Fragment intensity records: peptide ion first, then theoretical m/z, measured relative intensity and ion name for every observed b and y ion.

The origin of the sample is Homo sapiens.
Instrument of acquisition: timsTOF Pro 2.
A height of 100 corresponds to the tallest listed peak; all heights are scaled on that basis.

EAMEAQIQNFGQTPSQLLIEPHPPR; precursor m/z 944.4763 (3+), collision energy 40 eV
253.645	35	y4^2
332.127	15	b3
369.224	29	y3
461.170	28	b4
479.777	80	y8^2
506.283	18	y4
532.207	78	b5
603.336	72	y5
643.864	36	y11^2
660.266	65	b6
692.391	61	y12^2
732.379	34	y6
742.915	65	y13^2
773.350	44	b7
835.455	100	y15^2
845.463	25	y7
901.408	48	b8
908.989	30	y16^2
958.547	23	y8
966.010	37	y17^2
1015.451	7	b9
1030.040	70	y18^2
1071.631	22	y9
1086.582	29	y19^2
1150.611	99	y20^2
1162.520	13	b10
1186.130	13	y21^2
1219.541	26	b11
1232.102	42	b22^2
1250.651	7	y22^2
1347.600	21	b12
1484.822	31	y13

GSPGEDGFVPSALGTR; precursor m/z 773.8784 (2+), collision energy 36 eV
299.135	29	b4
333.188	36	y3
428.178	42	b5
543.205	36	b6
600.226	21	b7
604.341	41	y6
701.394	69	y7
747.294	100	b8
800.462	45	y8
846.363	31	b9
947.531	68	y9
1004.552	63	y10
1101.485	26	b12
1119.579	31	y11
1248.622	37	y12
1305.643	28	y13

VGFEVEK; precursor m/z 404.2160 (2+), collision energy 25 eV
276.155	12	y2
375.224	12	y3
433.208	5	b4
504.266	10	y4
651.335	29	y5
708.356	100	y6

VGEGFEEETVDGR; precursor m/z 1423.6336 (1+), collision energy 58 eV
343.161	100	b4
547.283	24	y5
676.326	10	y6
805.369	50	y7
1192.500	41	b11
1249.522	54	b12

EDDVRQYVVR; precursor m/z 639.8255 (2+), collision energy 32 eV
360.104	35	b3
536.319	97	y4
615.273	57	b5
664.378	54	y5
743.332	12	b6
820.479	26	y6
906.395	56	b7
1005.464	100	b8
1104.532	11	b9

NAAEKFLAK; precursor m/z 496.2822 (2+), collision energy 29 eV
257.124	16	b3
331.234	15	y3
386.167	17	b4
478.302	10	y4
514.262	15	b5
606.397	33	y5
661.330	18	b6
735.440	41	y6
774.414	7	b7
806.477	100	y7
845.452	14	b8
877.514	24	y8